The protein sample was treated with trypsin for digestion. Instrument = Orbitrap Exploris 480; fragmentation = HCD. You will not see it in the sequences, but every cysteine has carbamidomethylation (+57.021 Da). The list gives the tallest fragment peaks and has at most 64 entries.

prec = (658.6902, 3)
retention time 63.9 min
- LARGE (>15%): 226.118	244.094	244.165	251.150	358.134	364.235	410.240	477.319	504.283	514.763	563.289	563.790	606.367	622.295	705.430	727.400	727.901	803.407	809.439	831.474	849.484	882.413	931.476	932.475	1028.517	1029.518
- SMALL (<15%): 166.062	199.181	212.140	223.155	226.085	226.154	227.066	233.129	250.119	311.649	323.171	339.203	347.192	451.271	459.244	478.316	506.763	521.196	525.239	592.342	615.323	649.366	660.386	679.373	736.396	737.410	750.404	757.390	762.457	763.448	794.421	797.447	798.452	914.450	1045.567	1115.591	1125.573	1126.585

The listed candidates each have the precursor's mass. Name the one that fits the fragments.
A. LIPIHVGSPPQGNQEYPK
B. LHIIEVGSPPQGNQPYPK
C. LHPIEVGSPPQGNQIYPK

B fits best. b and y ions with a match: 1 for A, 14 for B and 3 for C.

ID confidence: probable, 90%
What each peak is: 223.155: a2; 226.118: internal-PQ; 226.154: y2-H2O; 244.165: y2; 251.150: b2; 323.171: internal-PPQ; 364.235: b3; 477.319: b4; 504.283: y4; 514.763: y9++; 525.239: internal-PQGNQ; 563.289: y10++; 563.790: y10++ M+1; 606.367: b5; 622.295: internal-PPQGNQ; 705.430: b6; 762.457: b7; 803.407: y7; 831.474: b8-H2O; 849.484: b8; 1028.517: y9; 1029.518: y9 M+1; 1125.573: y10